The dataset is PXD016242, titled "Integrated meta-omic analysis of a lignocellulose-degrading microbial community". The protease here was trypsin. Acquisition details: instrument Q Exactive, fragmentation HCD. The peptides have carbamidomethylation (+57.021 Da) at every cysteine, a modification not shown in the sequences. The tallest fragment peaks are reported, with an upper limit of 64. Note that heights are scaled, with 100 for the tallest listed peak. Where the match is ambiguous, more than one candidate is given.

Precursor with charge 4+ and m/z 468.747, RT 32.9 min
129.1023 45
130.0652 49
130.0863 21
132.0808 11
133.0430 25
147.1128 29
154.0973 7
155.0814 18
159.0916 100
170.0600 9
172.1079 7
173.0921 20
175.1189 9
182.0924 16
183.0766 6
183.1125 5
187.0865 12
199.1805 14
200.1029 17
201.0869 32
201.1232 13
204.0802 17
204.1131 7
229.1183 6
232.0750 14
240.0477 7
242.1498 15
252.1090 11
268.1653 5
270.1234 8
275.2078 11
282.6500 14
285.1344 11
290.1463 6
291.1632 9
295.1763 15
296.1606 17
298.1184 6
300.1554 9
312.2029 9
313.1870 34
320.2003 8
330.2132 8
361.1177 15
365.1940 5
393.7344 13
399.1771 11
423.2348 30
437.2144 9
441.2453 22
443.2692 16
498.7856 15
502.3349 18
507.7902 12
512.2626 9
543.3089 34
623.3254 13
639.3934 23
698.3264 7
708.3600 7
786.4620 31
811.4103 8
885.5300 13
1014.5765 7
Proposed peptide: QALQWCAEVFHNLKK
Match confidence: 99%
Calculated monoisotopic mass: 1870.9512 Da | Share of listed intensity explained: 76% | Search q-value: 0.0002 | Protein: Enolase (eno, L7VLP4) | Organism: Thermoclostridium stercorarium | Stretches of unproven order: Q1-A2, N12-L13
Fragment matches: Imm-W = 159.0916; y1-H2O = 129.1023; y9^2+ = 543.3089; b3 = 313.1870; internal-AE = 201.0869; y6 = 786.4620; b4-H2O = 423.2348; y1 = 147.1128; Imm-C(cam) = 133.0430; y5 = 639.3934; b4 = 441.2453; y1-NH3 = 130.0863; internal-AE-CO = 173.0921; y4 = 502.3349; internal-CA-CO = 204.0802; b3-NH3 = 296.1606; b2 = 200.1029; b2-H2O = 182.0924; y7^2+ = 443.2692; y8-H2O^2+ = 498.7856; internal-LQ = 242.1498; b3-H2O = 295.1763; internal-CAE = 361.1177; internal-CA = 232.0750; y7 = 885.5300; y10^2+ = 623.3254; internal-EV-CO = 201.1232; y6^2+ = 393.7344; y8^2+ = 507.7902; internal-HN = 252.1090; y2 = 275.2078; internal-FH = 285.1344; internal-FHN = 399.1771; internal-FHNL = 512.2626; internal-AEV = 300.1554; y5^2+ = 320.2003; a2 = 172.1079; y8 = 1014.5765; b2-NH3 = 183.0766; internal-EV = 229.1183; internal-HNL = 365.1940